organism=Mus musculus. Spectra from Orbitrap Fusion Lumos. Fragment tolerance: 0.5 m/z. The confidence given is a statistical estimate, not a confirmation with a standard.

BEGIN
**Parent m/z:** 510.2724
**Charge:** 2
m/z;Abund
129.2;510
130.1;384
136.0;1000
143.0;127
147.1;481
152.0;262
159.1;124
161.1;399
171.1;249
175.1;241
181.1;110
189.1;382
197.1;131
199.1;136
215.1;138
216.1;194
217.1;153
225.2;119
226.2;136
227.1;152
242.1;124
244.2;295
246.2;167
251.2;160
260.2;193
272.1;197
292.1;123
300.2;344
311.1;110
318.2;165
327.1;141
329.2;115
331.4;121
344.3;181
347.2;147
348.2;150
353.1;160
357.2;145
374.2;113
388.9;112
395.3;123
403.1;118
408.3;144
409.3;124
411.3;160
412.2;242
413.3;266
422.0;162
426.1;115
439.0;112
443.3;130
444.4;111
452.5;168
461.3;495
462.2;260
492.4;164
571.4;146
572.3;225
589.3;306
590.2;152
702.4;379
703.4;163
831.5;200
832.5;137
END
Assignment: none found
Observed mass: 1018.530 Da